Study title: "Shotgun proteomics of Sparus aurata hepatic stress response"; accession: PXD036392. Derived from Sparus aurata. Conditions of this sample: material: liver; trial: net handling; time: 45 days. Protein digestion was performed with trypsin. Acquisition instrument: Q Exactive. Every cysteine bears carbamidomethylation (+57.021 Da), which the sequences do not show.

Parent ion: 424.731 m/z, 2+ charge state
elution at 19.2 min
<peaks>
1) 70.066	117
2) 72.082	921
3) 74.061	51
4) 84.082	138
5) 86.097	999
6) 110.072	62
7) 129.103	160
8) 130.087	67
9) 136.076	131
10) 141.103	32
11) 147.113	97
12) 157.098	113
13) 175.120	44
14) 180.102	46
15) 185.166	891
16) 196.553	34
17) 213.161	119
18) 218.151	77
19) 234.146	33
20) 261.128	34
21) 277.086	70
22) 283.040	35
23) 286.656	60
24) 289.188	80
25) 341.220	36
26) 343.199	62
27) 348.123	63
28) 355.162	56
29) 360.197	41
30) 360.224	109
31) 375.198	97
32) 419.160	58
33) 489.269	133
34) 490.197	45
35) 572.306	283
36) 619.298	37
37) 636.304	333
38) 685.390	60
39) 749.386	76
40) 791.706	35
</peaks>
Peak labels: 72.082 Imm-V, 84.082 Imm-K-NH3, 86.097 Imm-L/I, 129.103 y1-H2O, 130.087 y1-NH3, 147.113 y1, 185.166 a2, 213.161 b2, 218.151 y2, 261.128 int IM[Oxidation], 277.086 int M[Oxidation]E, 289.188 y3, 343.199 y4-NH3, 348.123 int M[Oxidation]EA, 360.197 b3, 360.224 y4, 375.198 y7 2+, 419.160 int M[Oxidation]EAA, 489.269 y5, 572.306 y6-CH4SO, 636.304 y6, 685.390 y7-CH4SO, 749.386 y7
Candidate: VIM[Oxidation]EAAAK
Confidence: 99%
Elemental formula: C36H65N9O12S
Calculated monoisotopic mass: 847.4473 Da
Share of listed intensity explained: 84%
Bond coverage: 7 of 7
Taxon: Sparus aurata
Observed mass: 847.447 Da
Order not shown by the fragments: none